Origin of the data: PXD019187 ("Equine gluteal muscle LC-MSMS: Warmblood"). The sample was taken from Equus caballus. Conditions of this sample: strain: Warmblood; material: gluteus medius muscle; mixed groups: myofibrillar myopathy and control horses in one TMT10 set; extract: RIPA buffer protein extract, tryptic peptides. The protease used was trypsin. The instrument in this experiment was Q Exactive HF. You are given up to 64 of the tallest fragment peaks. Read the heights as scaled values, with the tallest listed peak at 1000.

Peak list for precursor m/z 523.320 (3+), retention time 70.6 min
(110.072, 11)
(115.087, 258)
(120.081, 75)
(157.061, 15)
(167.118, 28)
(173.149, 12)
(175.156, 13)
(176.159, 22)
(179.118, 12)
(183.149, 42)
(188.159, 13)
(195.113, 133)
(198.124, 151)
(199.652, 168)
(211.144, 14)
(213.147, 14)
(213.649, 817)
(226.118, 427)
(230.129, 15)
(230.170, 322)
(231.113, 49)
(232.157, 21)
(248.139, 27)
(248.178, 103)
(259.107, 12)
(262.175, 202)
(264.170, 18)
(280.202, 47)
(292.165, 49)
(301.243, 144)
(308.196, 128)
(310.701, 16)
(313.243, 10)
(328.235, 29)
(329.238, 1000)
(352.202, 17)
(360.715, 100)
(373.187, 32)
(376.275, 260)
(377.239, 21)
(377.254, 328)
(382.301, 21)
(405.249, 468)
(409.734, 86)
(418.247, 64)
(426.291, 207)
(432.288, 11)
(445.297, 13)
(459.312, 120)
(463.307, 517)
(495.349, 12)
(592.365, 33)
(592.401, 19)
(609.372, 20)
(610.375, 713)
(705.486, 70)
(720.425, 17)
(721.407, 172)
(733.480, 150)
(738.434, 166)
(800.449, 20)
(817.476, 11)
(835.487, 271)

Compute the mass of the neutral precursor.
By the relation M = (m/z − 1.00728) × 3, M is 1566.938 Da.

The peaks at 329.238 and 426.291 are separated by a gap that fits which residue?
A residue mass of 97.053, that of proline (P), matches the observed gap of 97.053.

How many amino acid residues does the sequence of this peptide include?
A total of 10 residues.

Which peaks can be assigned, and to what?
y1 376.28; y2 463.31; y2 2+ 232.16; y3 610.38; y4 738.43; y5 835.49; y5 2+ 418.25; b1 329.24; b2 426.29; b5 733.48; y2-H2O 445.30; y3-H2O 592.37; y4-H2O 720.43; y4-NH3 721.41; y4-H2O 2+ 360.72; y5-H2O 817.48; y5-NH3 2+ 409.73; a1 301.24; a3 495.35; a5 705.49; internal PP-CO 167.12; internal PL-CO 183.15; internal PP 195.11; internal PQ-CO 198.12; internal PL 211.14; internal PQ 226.12; internal PPP 292.17; internal PPL 308.20; internal PQF 373.19; internal PPPL 405.25; imm(F) 120.08; cleaved tag 230.17

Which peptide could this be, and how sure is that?
(tmt)-VPPPLPQFSK(tmt) (high)

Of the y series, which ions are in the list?
y1, y2, y3, y4 and y5.

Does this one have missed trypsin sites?
None present.

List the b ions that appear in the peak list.
b1, b2 and b5.